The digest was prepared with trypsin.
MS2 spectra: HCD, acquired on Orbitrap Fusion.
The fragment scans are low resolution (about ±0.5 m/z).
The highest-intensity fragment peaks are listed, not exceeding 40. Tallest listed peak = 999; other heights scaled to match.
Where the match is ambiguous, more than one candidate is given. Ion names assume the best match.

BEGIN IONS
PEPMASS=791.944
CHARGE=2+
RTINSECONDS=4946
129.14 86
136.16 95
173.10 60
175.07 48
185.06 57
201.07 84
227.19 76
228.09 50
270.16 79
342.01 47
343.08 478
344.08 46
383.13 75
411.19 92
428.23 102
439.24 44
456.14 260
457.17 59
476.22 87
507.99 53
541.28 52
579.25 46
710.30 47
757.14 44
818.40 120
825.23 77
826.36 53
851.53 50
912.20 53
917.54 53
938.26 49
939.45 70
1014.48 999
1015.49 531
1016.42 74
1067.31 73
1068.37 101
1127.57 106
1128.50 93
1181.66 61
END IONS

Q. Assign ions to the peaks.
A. y1 175.07, y4 476.22, y8 818.40, y9 917.54, y10 1014.48, y11 1127.57, b2 228.09, b3 343.08, b4 456.14, b4-NH3 439.24, a4 428.23, a5 541.28, b4 M+1 457.17, y10 M+1 1015.49, y11 M+1 1128.50

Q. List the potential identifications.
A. {"INDLLPVGAVDSLTR": 0.99}

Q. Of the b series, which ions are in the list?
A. b2, b3 and b4.